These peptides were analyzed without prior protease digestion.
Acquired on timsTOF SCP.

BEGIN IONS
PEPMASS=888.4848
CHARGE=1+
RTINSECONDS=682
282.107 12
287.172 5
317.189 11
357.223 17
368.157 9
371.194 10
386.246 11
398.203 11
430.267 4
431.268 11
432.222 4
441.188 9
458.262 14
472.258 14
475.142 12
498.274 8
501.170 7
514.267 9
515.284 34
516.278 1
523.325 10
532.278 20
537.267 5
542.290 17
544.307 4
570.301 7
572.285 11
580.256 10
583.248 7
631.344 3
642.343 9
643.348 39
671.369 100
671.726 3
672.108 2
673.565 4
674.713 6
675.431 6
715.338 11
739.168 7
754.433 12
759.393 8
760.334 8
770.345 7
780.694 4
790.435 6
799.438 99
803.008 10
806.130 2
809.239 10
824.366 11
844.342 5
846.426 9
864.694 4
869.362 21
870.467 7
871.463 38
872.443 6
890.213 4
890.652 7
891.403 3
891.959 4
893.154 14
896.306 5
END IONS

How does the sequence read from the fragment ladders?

In neutral form, the 1+ precursor at m/z 888.4848 has a mass of 887.478 Da.

y ions in order from the C-terminus, measured from water plus a proton (19.018):
y(n) 317.189: +298.171 = an unread stretch
y(n) 532.278: +215.089 = a gap that fits N + T, or Q + S (order open)
y(n) 631.344: +99.066 = V
MH+ exceeds the last y ion by 257.14, corresponding to a gap that fits E + K, or R + T (order open)

b series, read from the N-terminus, beginning at a proton (1.007):
b(n) 357.223: +356.216 = an unread stretch
b(n) 458.262: +101.039 = T
b(n) 515.284: +57.022 = G
b(n) 671.369: +156.085 = a gap that fits R, or G + V (order open)
b(n) 799.438: +128.069 = Q
From: last b ion; to: whole peptide (MH+ - H2O); difference: 71.04 = A

Between the cleavages of b 515.284 and y 317.189, by the precursor mass: 57.02 = G
Between the cleavages of b 671.369 and y 317.189, by the precursor mass: 99.07 = V

Reading, N- to C-terminus: {257.14}VTGGVQA (unresolved stretches are given as masses).

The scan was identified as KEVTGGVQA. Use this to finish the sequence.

Gap 257.14 -> KE (257.138)
The peptide's calculated mass is 887.471 Da.

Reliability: very high
Annotated peaks:
mz,ion
317.19,y3+
357.22,b3+
430.27,a4+
458.26,b4+
498.27,b5-NH3+
514.27,y6-H2O+
515.28,b5+
532.28,y6+
631.34,y7+
671.37,b7+
799.44,b8+
870.47,precursor-H2O+
871.46,precursor-NH3+